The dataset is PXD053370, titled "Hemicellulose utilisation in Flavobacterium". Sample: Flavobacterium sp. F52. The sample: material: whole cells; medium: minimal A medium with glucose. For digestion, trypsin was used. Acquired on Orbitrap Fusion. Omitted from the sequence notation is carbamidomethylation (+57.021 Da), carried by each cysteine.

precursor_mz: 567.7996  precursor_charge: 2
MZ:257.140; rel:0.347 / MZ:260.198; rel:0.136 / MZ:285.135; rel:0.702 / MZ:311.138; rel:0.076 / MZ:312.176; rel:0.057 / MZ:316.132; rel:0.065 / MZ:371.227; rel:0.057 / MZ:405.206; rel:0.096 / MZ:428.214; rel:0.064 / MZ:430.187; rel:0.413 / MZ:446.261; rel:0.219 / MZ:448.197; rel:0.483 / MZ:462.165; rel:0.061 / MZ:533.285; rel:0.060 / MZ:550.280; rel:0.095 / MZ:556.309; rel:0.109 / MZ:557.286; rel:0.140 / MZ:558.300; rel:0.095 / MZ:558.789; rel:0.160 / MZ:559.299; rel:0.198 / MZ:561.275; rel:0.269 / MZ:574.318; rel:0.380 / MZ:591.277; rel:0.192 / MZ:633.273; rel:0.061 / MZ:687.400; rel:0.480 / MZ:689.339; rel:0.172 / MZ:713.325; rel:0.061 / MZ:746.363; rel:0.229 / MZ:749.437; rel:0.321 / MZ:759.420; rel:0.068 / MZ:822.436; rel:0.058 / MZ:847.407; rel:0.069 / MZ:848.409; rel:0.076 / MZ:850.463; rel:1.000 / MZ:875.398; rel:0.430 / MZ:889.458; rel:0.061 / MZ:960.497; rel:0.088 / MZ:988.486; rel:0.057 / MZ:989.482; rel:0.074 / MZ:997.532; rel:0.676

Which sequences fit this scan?
HFYIQGELK
Confidence in the match: confident
Close rivals: none

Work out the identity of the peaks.
y2 (260.198), y4 (446.261), y5 (574.318), y6 (687.400), y7 (850.463), y8 (997.532), b2 (285.135), b3 (448.197), b4 (561.275), b5 (689.339), b6 (746.363), b7 (875.398), b8 (988.486), y3-H2O (371.227), y5-H2O (556.309), y5-NH3 (557.286), b3-H2O (430.187), a2 (257.140), a4 (533.285), a7 (847.407), a8 (960.497), precursor-H2O^2 (558.789), FY internal (311.138), IQGE internal (428.214)